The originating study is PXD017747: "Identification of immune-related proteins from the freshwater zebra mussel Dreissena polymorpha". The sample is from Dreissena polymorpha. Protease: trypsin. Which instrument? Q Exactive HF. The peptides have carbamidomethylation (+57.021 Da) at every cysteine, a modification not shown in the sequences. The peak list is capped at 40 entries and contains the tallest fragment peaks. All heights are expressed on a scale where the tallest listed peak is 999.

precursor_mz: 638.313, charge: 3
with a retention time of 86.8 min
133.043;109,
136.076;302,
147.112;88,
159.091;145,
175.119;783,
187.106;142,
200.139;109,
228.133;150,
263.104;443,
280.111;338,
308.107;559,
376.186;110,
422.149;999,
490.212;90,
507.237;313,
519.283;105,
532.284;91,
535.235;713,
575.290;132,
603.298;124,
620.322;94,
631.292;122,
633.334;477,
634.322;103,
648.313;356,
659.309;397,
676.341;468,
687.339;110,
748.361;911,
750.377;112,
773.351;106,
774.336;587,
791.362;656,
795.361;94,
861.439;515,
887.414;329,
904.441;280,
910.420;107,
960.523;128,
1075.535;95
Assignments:
  175.119 y1
  575.290 y4
  676.341 y5
  791.362 y6
  904.441 y7
  308.107 b2
  422.149 b3
  535.235 b4
  648.313 b5
  910.420 b7
  659.309 y5-NH3
  773.351 y6-H2O
  774.336 y6-NH3
  887.414 y7-NH3
  631.292 b5-NH3
  133.043 a1
  280.111 a2
  507.237 a4
  620.322 a5
  200.139 internal NI-CO
  228.133 internal NI
  263.104 internal FD
  376.186 internal LFD
Proposed sequence: CFNILFDVIDTNK(carb)DR
Assignment confidence: 90%
Not ruled out: n/a
Chemical formula: C83H129N23O27S
Calculated mass: 1911.9149 Da
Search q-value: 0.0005
Protein match: EF-hand domain-containing protein (DPMN_065613, A0A9D3YSH6)
Residues: 98-112
Protein's organism: Dreissena polymorpha
Observed mass: 1911.917 Da